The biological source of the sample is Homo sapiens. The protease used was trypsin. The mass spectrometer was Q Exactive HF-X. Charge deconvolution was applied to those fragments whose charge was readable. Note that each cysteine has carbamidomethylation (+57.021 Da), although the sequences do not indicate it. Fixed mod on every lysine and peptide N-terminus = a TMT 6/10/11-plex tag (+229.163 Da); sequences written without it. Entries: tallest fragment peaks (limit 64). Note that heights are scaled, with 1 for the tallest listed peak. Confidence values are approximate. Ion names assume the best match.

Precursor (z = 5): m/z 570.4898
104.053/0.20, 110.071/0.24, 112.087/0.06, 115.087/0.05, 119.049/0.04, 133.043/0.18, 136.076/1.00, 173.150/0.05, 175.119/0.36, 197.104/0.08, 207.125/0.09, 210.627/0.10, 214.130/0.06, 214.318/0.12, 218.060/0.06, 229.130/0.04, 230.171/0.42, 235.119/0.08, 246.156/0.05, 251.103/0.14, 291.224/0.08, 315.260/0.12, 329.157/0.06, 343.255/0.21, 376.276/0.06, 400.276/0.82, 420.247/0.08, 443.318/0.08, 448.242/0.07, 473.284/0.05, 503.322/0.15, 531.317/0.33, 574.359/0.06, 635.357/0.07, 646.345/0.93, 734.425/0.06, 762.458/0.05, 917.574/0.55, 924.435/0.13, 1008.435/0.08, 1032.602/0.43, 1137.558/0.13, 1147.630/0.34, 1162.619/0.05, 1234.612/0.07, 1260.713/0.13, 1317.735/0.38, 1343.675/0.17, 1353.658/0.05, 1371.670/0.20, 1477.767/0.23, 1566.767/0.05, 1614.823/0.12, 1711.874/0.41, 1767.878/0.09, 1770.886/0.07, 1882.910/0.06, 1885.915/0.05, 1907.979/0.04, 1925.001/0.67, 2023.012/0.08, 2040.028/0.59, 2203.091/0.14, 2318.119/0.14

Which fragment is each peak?
175.119 [y(1)+ +R]; 246.156 [y(2)+ +A]; 473.284 [y(4)+ +NI]; 917.574 [y(6)+ +SK]; 1032.602 [y(7)+ +D]; 1147.630 [y(8)+ +D]; 1260.713 [y(9)+ +L]; 1317.735 [y(10)+ +G]; 1477.767 [y(11)+ +C]; 1614.823 [y(12)+ +H]; 1711.874 [y(13)+ +P]; 1925.001 [y(15)+ +GR]; 2040.028 [y(16)+ +D]; 2203.091 [y(17)+ +Y]; 2318.119 [y(18)+ +D]; 343.255 [b(1)+ +L]; 400.276 [b(2)+ +G]; 531.317 [b(3)+ +M]; 646.345 [b(4)+ +D]; 924.435 [b(6)+ +YD]; 1137.558 [b(8)+ +GR]; 1234.612 [b(9)+ +P]; 1371.670 [b(10)+ +H]; 229.130 [y(2)-NH3+]; 1907.979 [y(15)-NH3+]; 2023.012 [y(16)-NH3+]; 1353.658 [b(10)-H2O+]; 315.260 [a(1)+]; 503.322 [a(3)+]; 1343.675 [a(10)+]; 207.125 [int(PH-CO)]; 214.130 [int(GR)]; 218.060 [int(CG)]; 235.119 [int(PH)]; 329.157 [int(DGR)]; 448.242 [int(GRPH)]; 104.053 [immonium M]; 110.071 [immonium H]; 112.087 [immonium R-NH3]; 133.043 [immonium C(cam)]; 136.076 [immonium Y]; 230.171 [cleaved tag]

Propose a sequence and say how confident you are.
LGMDYDGRPHCGLDDSKNIAR
Probability correct: 99%

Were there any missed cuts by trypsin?
The chain stayed uncut after K17, which makes 1.

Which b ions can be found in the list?
b1, b2, b3, b4, b6, b8, b9 and b10.

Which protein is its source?
3'-5' exoribonuclease 1 (ERI1, Q8IV48), residues 284 to 304.